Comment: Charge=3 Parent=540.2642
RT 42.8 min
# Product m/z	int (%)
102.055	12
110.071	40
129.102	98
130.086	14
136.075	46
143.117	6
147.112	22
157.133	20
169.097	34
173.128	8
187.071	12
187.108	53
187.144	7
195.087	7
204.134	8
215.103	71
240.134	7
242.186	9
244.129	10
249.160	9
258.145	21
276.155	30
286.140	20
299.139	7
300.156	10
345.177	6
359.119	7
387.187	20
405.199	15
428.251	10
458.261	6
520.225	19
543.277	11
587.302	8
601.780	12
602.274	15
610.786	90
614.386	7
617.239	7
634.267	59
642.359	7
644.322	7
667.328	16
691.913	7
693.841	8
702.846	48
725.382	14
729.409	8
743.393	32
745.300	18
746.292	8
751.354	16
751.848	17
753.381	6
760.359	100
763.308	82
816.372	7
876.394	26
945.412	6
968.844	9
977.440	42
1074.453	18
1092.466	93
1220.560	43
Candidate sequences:
- VDAIKDTLENDEEK (prob. 0.99)
Mods: none
Formula: C67H111N17O29
Calculated monoisotopic mass: 1617.7734 Da
Mass error: -1.6 ppm
Explained intensity: 81%
Bonds covered: 13 of 13
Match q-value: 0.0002
Order not fixed by the main ion series: none
Ions assigned: E immonium 102.055, y1-H2O 129.102, y1-NH3 130.086, y1 147.112, DA internal 187.071, a2 187.108, b2 215.103, IK internal 242.186, KD internal 244.129, a3 258.145, y2 276.155, b3 286.140, DAI internal 300.156, KDT internal 345.177, END internal 359.119, y3-H2O 387.187, y3 405.199, DAIK internal 428.251, IKDT internal 458.261, y4 520.225, y10-H2O++ 601.780, y10-NH3++ 602.274, y10++ 610.786, y5-NH3 617.239, y5 634.267, y11++ 667.328, y12-H2O++ 693.841, y12++ 702.846, b7-H2O 725.382, b7 743.393, y6-H2O 745.300, y13-H2O++ 751.354, y13-NH3++ 751.848, y13++ 760.359, y6 763.308, y7 876.394, y8 977.440, y9-H2O 1074.453, y9 1092.466, y10 1220.560

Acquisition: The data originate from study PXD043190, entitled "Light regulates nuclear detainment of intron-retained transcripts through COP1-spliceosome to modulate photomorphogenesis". The biological material was derived from Arabidopsis thaliana. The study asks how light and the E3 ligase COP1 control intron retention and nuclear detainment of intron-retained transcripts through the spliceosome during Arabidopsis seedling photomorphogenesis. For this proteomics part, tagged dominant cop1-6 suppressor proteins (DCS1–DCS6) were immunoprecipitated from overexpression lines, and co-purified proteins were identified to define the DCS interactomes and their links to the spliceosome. The sample: genotype: DCS3 overexpression (HA tag); treatment: immunoprecipitation bait DCS3 (HA tag). The proteins underwent trypsin digestion. Recorded with HCD fragmentation (instrument: Orbitrap Fusion).